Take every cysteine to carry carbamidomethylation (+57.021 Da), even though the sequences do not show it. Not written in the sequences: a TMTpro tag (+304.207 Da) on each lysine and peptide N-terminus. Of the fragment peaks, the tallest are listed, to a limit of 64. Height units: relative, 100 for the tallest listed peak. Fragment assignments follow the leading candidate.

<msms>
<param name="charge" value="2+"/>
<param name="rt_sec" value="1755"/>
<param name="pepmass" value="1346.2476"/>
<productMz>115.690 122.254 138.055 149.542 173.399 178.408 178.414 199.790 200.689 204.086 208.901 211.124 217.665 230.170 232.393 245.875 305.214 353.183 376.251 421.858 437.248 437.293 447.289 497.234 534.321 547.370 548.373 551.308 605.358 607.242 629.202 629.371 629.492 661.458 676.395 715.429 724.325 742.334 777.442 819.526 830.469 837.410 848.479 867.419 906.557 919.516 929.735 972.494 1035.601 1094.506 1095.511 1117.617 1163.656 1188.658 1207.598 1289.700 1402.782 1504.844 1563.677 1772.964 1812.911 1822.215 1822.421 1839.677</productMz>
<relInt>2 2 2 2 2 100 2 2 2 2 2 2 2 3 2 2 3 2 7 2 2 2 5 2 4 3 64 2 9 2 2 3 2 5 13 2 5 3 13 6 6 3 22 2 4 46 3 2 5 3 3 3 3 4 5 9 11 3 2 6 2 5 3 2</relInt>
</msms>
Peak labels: 548.373 -> y2, 919.516 -> b8, 848.479 -> b7, 777.442 -> b6, 676.395 -> b5, 1402.782 -> y11, 1289.700 -> b12, 605.358 -> b4, 376.251 -> b1, 1772.964 -> y15, 830.469 -> b7-H2O, 819.526 -> y5, 447.289 -> b2, 661.458 -> y3, 1035.601 -> y7, 1188.658 -> b11, 534.321 -> b3, 906.557 -> y6, 305.214 -> whole tag, 1163.656 -> y8, 1117.617 -> b10, 497.234 -> internal PAAQE
Likeliest peptide: AASAATAAPTATPAAQESGTIPK
Confidence: 99%
PTMs: only the fixed ones
Elemental formula: C104[13C]14H197N27[15N]4O39
Monoisotopic mass: 2690.4736 Da
Precursor mass error: +2.6 ppm
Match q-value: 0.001
Order taken from the database: P9-T10, P13-A15, G19-T20, P22-K23

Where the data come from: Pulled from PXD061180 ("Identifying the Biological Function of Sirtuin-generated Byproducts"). Origin (species): Homo sapiens. Sample details: strain: HCT116; material: cell lysate; extract: soluble fraction after 48-58 °C heat gradient; multiplexed treatments: water control, O-acetyl-ADP-ribose, ADP-ribose, nicotinamide, NAD, AMP (1 mM each). Enzymatic digestion was performed using trypsin. Peptides were fragmented with HCD and the spectra were recorded on Orbitrap Fusion Lumos.